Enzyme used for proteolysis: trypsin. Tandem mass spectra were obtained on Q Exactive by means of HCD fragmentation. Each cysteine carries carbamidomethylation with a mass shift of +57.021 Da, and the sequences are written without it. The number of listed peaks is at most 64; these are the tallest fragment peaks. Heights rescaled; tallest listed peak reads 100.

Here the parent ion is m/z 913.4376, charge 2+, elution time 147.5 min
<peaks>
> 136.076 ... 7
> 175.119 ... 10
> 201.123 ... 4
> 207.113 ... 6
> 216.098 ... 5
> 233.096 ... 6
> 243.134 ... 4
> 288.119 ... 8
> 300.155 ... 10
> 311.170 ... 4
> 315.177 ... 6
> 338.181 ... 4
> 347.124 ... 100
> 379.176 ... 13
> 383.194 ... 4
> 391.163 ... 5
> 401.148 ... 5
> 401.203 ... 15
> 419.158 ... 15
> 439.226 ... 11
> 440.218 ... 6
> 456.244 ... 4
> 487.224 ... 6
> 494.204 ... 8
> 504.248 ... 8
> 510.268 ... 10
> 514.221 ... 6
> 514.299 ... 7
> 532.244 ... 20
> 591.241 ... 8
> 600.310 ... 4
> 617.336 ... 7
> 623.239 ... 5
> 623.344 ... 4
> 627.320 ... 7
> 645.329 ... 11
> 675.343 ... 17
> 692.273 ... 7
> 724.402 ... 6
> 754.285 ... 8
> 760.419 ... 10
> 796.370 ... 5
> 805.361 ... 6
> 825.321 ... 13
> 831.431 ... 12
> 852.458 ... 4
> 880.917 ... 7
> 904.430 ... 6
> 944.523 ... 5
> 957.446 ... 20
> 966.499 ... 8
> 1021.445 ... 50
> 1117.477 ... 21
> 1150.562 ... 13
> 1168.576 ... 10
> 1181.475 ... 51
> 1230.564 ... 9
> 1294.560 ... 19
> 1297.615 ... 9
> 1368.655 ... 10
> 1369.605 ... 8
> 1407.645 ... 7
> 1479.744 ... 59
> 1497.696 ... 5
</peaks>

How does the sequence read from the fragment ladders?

For precursor m/z 913.4376 and charge 2+: neutral mass 1824.861 Da.

From the C-terminus, the y series, with water plus one proton (19.018) as its origin:
y1 175.119: +156.101 = R
y2 338.181: +163.062 = Y
y3 439.226: +101.045 = T
y4 510.268: +71.042 = A
y5 623.344: +113.076 = L/I
y6 724.402: +101.058 = T
y7 852.458: +128.056 = Q
y8 966.499: +114.041 = N
y 1168.576: +202.077 = a gap that could be A + M, or D + S, or T + T
y 1297.615: +129.039 = E
y 1368.655: +71.040 = A
y 1497.696: +129.041 = E
Step from the last y ion to MH+: 328.17 = a gap that this step does not resolve

That gives <gap 328.17>EAE<gap 202.077>NQTLATYR; these steps do not settle the rest. L is written for L/I.

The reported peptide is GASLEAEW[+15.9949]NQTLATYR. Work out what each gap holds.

GASL accounts for the 328.17 gap (calc. 328.175).
W[+15.9949] accounts for the 202.077 gap (calc. 202.074).
Its calculated mass is 1824.864 Da, and the precursor gives 1824.861.

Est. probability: 0.90
Explained peaks: y1 175.119, y2 338.181, y3 439.226, y4 510.268, y5 623.344, y6 724.402, y7 852.458, y8 966.499, y9 1168.576, y10 1297.615, y11 1368.655, y12 1497.696, b3 216.098, y9-H2O 1150.562, b4-H2O 311.170, b5-H2O 440.218, precursor-H2O 2+ 904.430, Y immonium 136.076